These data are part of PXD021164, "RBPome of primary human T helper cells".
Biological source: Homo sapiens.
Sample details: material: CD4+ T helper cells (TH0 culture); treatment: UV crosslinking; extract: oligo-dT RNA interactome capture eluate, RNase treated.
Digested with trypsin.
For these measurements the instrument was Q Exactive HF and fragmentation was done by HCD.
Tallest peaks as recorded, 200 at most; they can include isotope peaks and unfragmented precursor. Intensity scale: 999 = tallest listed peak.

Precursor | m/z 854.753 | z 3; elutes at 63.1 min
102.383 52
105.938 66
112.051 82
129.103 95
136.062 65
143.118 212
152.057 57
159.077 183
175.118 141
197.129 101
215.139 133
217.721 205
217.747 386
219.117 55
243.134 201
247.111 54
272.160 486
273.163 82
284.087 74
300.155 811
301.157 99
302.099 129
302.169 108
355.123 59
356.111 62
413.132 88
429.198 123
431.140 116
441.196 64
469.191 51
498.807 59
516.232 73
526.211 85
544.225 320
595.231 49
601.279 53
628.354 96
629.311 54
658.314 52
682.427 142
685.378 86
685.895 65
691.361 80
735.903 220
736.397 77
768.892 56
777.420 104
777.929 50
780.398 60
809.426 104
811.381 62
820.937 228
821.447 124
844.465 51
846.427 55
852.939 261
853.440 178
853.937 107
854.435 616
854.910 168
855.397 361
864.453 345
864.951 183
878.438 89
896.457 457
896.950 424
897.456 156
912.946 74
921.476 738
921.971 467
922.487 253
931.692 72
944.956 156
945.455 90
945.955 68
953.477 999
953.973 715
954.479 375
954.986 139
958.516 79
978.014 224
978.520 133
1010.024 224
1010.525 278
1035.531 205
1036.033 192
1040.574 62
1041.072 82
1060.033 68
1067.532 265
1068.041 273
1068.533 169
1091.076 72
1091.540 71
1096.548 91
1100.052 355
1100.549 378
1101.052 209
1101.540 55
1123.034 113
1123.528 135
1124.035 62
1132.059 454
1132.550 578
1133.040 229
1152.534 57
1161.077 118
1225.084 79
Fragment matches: y1 at 175.118, y6 at 682.427, y9²⁺ at 498.807, y12²⁺ at 628.354, y13²⁺ at 685.378, y14²⁺ at 735.903, y15²⁺ at 809.426, y16²⁺ at 852.939, y17²⁺ at 896.457, y18²⁺ at 953.477, y19²⁺ at 1010.024, y20²⁺ at 1067.532, y21²⁺ at 1132.059, y22²⁺ at 1225.084, b2 at 300.155, b3 at 429.198, b4 at 544.225, y15-CH4SO²⁺ at 777.420, y16-CH4SO²⁺ at 820.937, y17-CH4SO²⁺ at 864.453, y18-CH4SO²⁺ at 921.476, y18-NH3²⁺ at 944.956, y19-CH4SO²⁺ at 978.014, y20-CH4SO²⁺ at 1035.531, y21-CH4SO²⁺ at 1100.052, y21-H2O²⁺ at 1123.034, b4-H2O at 526.211, a2 at 272.160, a4 at 516.232, int AS at 159.077, int PV at 197.129, int TL at 215.139, int E[Carbamidomethyl]ED-H2O at 413.132, int E[Carbamidomethyl]ED at 431.140, a2 13C at 273.163, b2 13C at 301.157, y16²⁺ 13C at 853.440, y16²⁺ 13C2 at 853.937, y17-CH4SO²⁺ 13C at 864.951, y18-CH4SO²⁺ 13C at 921.971, y18-NH3²⁺ 13C at 945.455, y18-NH3²⁺ 13C2 at 945.955, y18²⁺ 13C at 953.973, y18²⁺ 13C2 at 954.479, y18²⁺ 13C3 at 954.986, y19-CH4SO²⁺ 13C at 978.520, y19²⁺ 13C at 1010.525, y20-CH4SO²⁺ 13C at 1036.033, y20²⁺ 13C at 1068.041, y20²⁺ 13C2 at 1068.533, y21-CH4SO²⁺ 13C at 1100.549, y21-CH4SO²⁺ 13C2 at 1101.052, y21-H2O²⁺ 13C at 1123.528, y21-H2O²⁺ 13C2 at 1124.035, y21²⁺ 13C at 1132.550
Assignment: LE[Carbamidomethyl]EDINSSM[Oxidation]TNSTAASRPPVTLR (80%); [Carbamidomethyl]-LEEDINSSM[Oxidation]TNSTAASRPPVTLR (10%); none of these (10%)
Protein match: Poly(rC)-binding protein 1 (PCBP1, Q15365); Position in protein: 79-101; Taxon: Homo sapiens